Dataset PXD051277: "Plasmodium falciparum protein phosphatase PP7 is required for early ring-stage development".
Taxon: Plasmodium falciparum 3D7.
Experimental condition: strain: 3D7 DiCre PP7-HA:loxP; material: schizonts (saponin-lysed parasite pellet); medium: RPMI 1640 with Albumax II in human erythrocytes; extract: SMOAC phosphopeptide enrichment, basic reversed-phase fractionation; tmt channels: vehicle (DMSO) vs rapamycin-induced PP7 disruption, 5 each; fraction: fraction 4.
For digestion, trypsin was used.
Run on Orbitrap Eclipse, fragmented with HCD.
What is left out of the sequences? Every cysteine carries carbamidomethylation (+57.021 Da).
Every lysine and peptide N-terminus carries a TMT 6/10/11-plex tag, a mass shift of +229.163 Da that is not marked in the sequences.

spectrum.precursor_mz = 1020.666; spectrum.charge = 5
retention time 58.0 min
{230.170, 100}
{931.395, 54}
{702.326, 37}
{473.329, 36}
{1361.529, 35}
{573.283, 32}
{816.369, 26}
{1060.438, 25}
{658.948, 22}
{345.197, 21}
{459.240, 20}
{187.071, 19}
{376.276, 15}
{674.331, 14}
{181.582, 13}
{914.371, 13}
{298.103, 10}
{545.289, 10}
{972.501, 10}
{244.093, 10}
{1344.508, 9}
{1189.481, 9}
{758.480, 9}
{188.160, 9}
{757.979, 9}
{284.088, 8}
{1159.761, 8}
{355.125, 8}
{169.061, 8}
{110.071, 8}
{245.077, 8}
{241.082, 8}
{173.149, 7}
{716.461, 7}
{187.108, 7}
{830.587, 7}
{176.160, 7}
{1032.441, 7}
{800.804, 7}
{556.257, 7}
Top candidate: DNNENDEEGDVQGEGEGEGEGDEEKT[Phospho]ADT[Phospho]DKEKPK (confidence 0.90)
Matched intensity: 84%; Bond coverage: 14 of 34; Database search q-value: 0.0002; From protein: Peroxiredoxin (PF3D7_1027300, Q8IJD0); Observed mass: 5098.294 Da
Assigned peaks:
376.276 → y1
473.329 → y2
830.587 → y3
658.948 → y5^2
716.461 → y6^2
345.197 → b1
459.240 → b2
573.283 → b3
702.326 → b4
816.369 → b5
931.395 → b6
1060.438 → b7
1189.481 → b8
1361.529 → b10
757.979 → y7-98^2
556.257 → b3-17
914.371 → b6-17
1344.508 → b10-17
545.289 → a3
674.331 → a4
1032.441 → a7
169.061 → internal EG-18
187.071 → internal EG
244.093 → internal NE
245.077 → internal DE
230.170 → whole tag
758.480 → y7-98^2+i